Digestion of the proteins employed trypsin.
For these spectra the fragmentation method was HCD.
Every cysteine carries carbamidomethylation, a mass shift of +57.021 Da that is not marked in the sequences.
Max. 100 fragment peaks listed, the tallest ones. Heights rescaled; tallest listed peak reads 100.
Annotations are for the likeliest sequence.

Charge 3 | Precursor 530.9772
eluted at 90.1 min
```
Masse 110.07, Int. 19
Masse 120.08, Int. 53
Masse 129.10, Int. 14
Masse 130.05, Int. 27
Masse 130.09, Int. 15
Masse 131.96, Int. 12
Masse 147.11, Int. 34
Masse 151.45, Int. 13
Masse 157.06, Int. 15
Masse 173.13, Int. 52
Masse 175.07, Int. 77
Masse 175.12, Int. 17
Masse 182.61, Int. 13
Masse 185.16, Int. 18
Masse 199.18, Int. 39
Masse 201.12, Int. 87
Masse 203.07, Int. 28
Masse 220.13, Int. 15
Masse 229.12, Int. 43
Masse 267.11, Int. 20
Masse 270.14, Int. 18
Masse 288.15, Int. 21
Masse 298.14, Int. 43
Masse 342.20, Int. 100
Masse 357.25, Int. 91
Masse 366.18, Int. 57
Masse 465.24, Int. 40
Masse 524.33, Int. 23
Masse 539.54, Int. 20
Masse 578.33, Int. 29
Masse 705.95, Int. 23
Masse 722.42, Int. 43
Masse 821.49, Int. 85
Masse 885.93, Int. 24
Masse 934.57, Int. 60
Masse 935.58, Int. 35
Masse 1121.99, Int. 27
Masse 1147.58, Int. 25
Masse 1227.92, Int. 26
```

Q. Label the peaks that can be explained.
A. y_1 +K (147.11), y_3 +PL (357.25), y_6 +EHV (722.42), y_7 +V (821.49), y_8 +I (934.57), y_9++ +I (524.33), b_2 +DS (203.07), y_1-H2O (129.10), y_1-NH3 (130.09), b_3-H2O (298.14), a_2 (175.07), a_3 (288.15), int(ILD) (342.20), int(VEH) (366.18), int(VEHV) (465.24), imm(H) (110.07)

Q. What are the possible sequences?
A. DSILDIIVEHVPLK
ID confidence: high, 99%
Alternatives: n/a

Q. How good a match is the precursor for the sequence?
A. The computed m/z is 530.9749; the error is therefore +4.3 ppm.